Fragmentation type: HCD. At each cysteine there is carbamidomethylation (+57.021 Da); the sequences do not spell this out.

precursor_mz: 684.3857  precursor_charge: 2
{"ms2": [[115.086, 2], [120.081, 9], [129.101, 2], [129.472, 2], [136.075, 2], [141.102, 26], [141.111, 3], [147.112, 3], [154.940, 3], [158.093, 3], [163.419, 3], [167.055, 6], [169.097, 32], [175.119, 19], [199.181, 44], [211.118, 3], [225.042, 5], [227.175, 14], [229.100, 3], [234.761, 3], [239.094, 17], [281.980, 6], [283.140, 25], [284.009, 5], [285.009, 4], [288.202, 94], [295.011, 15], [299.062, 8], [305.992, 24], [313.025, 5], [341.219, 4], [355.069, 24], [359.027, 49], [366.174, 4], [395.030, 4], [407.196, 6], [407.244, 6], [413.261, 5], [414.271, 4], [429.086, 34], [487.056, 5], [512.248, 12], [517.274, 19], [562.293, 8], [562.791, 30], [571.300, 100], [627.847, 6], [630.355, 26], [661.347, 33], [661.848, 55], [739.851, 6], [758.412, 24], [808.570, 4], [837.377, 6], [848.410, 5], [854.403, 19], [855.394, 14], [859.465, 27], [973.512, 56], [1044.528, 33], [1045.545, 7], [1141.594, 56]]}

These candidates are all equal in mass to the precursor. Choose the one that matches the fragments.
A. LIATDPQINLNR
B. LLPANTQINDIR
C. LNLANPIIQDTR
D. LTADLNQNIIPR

The answer is B.

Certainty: almost certain
Interpreted peaks:
| m/z | ion |
|---|---|
| 175.119 | y1 |
| 288.202 | y2 |
| 517.274 | y4 |
| 630.355 | y5 |
| 758.412 | y6 |
| 859.465 | y7 |
| 973.512 | y8 |
| 1044.528 | y9 |
| 1141.594 | y10 |
| 571.300 | y10++ |
| 627.847 | y11++ |
| 227.175 | b2 |
| 158.093 | y1-NH3 |
| 562.293 | y10-H2O++ |
| 562.791 | y10-NH3++ |
| 199.181 | a2 |
| 141.102 | internal PA-CO |
| 169.097 | internal PA |
| 283.140 | internal PAN |
| 512.248 | internal PANTQ |